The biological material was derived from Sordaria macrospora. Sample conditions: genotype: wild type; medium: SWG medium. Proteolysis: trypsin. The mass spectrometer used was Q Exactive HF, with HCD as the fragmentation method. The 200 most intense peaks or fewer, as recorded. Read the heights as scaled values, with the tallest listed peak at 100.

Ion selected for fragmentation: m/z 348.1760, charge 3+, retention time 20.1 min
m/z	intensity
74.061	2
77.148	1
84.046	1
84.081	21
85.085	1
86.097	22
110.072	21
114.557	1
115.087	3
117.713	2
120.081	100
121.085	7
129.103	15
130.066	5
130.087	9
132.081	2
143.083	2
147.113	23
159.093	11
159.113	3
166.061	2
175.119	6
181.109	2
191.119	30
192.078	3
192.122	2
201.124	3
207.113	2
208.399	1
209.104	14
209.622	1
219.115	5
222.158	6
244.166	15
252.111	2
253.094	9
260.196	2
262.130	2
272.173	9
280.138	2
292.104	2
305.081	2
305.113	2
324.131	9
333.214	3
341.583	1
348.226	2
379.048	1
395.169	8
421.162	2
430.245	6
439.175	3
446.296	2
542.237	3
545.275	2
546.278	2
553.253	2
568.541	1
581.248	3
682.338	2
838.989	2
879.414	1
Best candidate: AFAAHDWPK (very strong)
Modifications: none; Theoretical neutral mass: 1041.5032 Da; Precursor error: +2.8 ppm; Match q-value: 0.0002; Protein: Serine/threonine-protein phosphatase (SMACR_04499, A0A8S9A1T8); Protein positions: 18-26; Precursor neutral mass: 1041.506 Da
Fragment annotation: 147.113 (y1), 74.061 (y1^2), 244.166 (y2), 430.245 (y3), 545.275 (y4), 682.338 (y5), 219.115 (b2), 129.103 (y1-H2O), 130.087 (y1-NH3), 207.113 (y3-NH3^2), 191.119 (a2), 115.087 (internal AA-CO), 143.083 (internal AA), 181.109 (internal AH-CO), 209.104 (internal AH), 253.094 (internal HD), 324.131 (internal AHD), 395.169 (internal AAHD), 439.175 (internal HDW), 84.081 (K-NH3 immonium), 110.072 (H immonium), 120.081 (F immonium), 159.093 (W immonium), 85.085 (K-NH3 immonium M+1), 121.085 (F immonium M+1), 192.122 (a2 M+1), 546.278 (y4 M+1)